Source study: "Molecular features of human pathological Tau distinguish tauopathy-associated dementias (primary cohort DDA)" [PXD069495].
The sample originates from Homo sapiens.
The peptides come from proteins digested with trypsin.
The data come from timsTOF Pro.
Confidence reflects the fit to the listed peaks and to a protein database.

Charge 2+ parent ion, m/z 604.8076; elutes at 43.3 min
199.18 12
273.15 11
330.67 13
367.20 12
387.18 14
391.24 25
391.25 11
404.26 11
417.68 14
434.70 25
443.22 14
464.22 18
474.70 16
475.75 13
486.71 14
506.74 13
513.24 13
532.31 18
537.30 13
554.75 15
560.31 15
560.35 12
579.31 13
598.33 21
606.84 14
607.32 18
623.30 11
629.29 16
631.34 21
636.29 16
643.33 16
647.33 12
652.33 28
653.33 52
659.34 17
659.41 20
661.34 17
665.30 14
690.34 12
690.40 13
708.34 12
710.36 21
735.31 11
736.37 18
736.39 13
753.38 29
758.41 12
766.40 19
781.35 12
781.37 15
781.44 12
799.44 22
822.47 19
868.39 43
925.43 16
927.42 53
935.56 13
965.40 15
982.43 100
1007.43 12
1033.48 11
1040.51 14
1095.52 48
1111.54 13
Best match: ILNSC[Propionamide]TDLMK (99%)
Modifications: propionamide on C5 | Elemental formula: C50H89N13O17S2 | Cleavages seen: 6 of 9 | Protein match: Huntingtin-interacting protein 1-related protein (HIP1R, O75146) | Protein positions: 823-832 | Organism: Homo sapiens | Precursor neutral mass: 1207.601 Da | Residues whose order the peaks leave open: T6-D7, L8-K10
Fragment matches: 982.43 [y8] | 1095.52 [y9] | 868.39 [y7] | 391.24 [y3] | 434.70 [y7++] | 607.32 [y5] | 965.40 [y8-NH3] | 199.18 [a2] | 781.35 [y6]